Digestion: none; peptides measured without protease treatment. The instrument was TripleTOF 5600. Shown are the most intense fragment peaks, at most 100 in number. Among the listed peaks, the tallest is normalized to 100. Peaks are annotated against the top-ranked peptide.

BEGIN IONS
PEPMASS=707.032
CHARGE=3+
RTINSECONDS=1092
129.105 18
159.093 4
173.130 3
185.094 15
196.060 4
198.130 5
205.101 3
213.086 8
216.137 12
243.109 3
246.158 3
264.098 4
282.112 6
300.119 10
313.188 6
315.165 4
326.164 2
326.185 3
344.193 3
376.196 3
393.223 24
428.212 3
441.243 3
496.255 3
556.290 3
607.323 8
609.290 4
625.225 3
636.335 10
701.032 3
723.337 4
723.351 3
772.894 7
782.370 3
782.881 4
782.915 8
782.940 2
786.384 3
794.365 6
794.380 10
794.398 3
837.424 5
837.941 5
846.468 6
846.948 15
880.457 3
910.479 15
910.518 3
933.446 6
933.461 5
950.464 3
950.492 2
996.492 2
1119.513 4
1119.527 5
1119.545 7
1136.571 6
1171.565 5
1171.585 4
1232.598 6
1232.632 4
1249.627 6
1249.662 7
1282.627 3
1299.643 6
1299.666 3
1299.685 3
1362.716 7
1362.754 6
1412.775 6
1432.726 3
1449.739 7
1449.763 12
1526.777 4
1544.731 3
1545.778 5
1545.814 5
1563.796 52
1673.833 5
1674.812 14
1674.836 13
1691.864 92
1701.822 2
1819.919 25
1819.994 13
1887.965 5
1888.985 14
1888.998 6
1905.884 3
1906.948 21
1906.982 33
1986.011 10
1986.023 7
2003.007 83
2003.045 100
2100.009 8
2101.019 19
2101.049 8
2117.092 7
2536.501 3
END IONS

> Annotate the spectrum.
{"immonium W": 159.09, "a2": 185.09, "b2": 213.09, "b3-H2O": 282.11, "b3": 300.12, "int(PSK)": 313.19, "int(NSL)": 315.17, "int(SKQ)": 344.19, "y3-NH3": 376.20, "y3": 393.22, "b4": 428.21, "int(PSKQ)": 441.24, "y15+++": 607.32, "y5": 609.29, "y16+++": 636.34, "p-H2O+++": 701.03, "y6": 723.34, "y7": 794.38, "y14-H2O++": 837.42, "y15++": 910.48, "y8-NH3": 933.46, "y8": 950.49, "y9-NH3": 1119.53, "y9": 1136.57, "y10-NH3": 1232.63, "y10": 1249.63, "y11": 1362.72, "y12-NH3": 1432.73, "y12": 1449.76, "y13-H2O": 1545.78, "y13": 1563.80, "y14-H2O": 1673.83, "y14-NH3": 1674.84, "y14": 1691.86, "y16-H2O": 1888.99, "y16": 1906.98, "y17-H2O": 1986.02}

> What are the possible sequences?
{"DPSKQNSLLWRANTDRAF": "99%"}